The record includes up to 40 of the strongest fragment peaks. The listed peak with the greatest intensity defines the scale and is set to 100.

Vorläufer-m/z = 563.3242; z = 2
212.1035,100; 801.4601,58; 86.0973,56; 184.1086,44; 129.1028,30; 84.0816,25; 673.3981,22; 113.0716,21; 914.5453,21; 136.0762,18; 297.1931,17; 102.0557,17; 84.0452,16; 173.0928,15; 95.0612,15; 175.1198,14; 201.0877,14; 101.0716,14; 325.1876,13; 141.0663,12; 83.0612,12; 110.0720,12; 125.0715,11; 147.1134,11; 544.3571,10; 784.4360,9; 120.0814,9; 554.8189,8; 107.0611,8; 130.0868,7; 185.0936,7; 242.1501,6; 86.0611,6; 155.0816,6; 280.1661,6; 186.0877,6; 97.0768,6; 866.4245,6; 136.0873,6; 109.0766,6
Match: [+26.0157]-NAIQEIQRK (high)
Modifications: an acetaldehyde adduct on the N-terminus; Calculated monoisotopic mass: 1124.6302 Da; Error: +3.2 ppm; Share of listed intensity explained: 73%; Backbone bonds with an ion: 6 of 8; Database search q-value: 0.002; Neutral mass: 1124.634 Da; Stretches of unproven order: I6-R8
Peaks accounted for:
212.1035,100 <b2>; 801.4601,58 <y6>; 86.0973,56 <immonium L/I>; 184.1086,44 <a2>; 129.1028,30 <y1-H2O>; 84.0816,25 <immonium K-NH3>; 673.3981,22 <y5>; 113.0716,21 <a1>; 914.5453,21 <y7>; 136.0762,18 <unknown>; 297.1931,17 <a3>; 102.0557,17 <immonium E>; 84.0452,16 <immonium E-H2O>; 173.0928,15 <unknown>; 95.0612,15 <unknown>; 175.1198,14 <unknown>; 201.0877,14 <unknown>; 101.0716,14 <immonium Q>; 325.1876,13 <b3>; 141.0663,12 <b1>; 83.0612,12 <unknown>; 110.0720,12 <unknown>; 125.0715,11 <unknown>; 147.1134,11 <y1>; 544.3571,10 <y4>; 784.4360,9 <y6-NH3>; 120.0814,9 <unknown>; 554.8189,8 <unknown>; 107.0611,8 <unknown>; 130.0868,7 <y1-NH3>; 185.0936,7 <unknown>; 242.1501,6 <internal IQ>; 86.0611,6 <unknown>; 155.0816,6 <unknown>; 280.1661,6 <unknown>; 186.0877,6 <unknown>; 97.0768,6 <unknown>; 866.4245,6 <unknown>; 136.0873,6 <unknown>; 109.0766,6 <unknown>

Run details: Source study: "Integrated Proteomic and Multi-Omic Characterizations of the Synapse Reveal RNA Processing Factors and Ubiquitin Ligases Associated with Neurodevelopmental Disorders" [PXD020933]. The study covers Homo sapiens and Mus musculus. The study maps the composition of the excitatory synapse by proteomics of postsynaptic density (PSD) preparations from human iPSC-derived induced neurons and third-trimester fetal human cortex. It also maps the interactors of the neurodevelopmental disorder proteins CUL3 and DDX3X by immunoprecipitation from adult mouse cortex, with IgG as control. Experimental condition: material: cortex; genotype: wild type; treatment: immunoprecipitation with anti-CUL3; time: adult; extract: immunoprecipitate. Protease used: trypsin. Instrument: Q Exactive; fragmentation: HCD.